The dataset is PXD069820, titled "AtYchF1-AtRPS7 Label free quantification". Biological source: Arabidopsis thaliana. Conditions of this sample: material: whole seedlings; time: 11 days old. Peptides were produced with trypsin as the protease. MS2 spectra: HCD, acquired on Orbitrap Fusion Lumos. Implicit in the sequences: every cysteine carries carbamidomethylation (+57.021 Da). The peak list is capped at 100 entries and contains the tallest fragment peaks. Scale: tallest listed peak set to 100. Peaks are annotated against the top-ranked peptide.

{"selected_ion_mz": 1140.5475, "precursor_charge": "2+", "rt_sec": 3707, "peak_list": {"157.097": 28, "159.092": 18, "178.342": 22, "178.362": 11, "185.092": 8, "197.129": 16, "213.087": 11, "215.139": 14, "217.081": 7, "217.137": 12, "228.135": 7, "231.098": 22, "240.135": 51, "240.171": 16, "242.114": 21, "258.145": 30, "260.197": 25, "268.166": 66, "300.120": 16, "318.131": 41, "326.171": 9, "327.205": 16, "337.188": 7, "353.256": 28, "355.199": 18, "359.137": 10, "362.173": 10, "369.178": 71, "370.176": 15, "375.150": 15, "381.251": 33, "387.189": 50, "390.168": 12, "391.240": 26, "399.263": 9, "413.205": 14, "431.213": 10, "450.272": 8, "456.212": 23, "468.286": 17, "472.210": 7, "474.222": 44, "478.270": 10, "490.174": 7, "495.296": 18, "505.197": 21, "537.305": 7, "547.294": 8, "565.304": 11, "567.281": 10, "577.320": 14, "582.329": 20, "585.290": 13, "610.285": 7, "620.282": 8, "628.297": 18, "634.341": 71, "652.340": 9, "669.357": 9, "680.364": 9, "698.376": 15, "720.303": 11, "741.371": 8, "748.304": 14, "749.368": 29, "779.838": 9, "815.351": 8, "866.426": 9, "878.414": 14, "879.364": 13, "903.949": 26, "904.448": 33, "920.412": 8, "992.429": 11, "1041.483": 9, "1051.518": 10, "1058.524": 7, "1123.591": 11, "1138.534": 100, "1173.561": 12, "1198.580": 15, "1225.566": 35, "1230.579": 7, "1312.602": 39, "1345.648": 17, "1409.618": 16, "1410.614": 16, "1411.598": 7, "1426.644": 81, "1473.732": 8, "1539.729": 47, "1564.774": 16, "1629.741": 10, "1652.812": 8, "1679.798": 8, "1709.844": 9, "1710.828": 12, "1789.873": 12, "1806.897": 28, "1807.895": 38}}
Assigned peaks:
ion	m/z
y2	260.197
y3	391.240
y4	577.320
y5	634.341
y6	749.368
y7	878.414
y8	1041.483
y9	1138.534
y10	1225.566
y11	1312.602
y12	1426.644
y13	1539.729
y14	1652.812
y15	1709.844
y16	1806.897
y16^2	903.949
b1	157.097
b2	258.145
b3	387.189
b4	474.222
b6	628.297
b7	741.371
y12-17	1409.618
y16-17	1789.873
b2-18	240.135
b3-18	369.178
b4-18	456.212
b6-18	610.285
b15-17	1629.741
int(SP)	185.092
int(TE-18)	213.087
int(ES)	217.081
int(IN)	228.135
int(TE)	231.098
int(SPG)	242.114
int(PGL)	268.166
int(WM)	318.131
int(SPGL)	355.199
int(DGW)	359.137
int(GWM)	375.150
int(PGLI)	381.251
int(PYE)	390.168
int(WMI)	431.213
int(PGLIN)	495.296
int(PYED)	505.197
int(PGLINS)	582.329
int(PYEDGW)	748.304
Imm-W	159.092
y16^2 13C	904.448
y12-17 13C	1410.614
y16 13C	1807.895
Candidate peptides:
#1 [Carbamyl]-LTESPGLINSSPYEDGWMIK [90%]
Formula: C101H154N24O34S | Calculated mass: 2279.0780 Da | Error: +1.1 ppm | Cleavages seen: 18 of 19 | Neutral mass: 2279.080 Da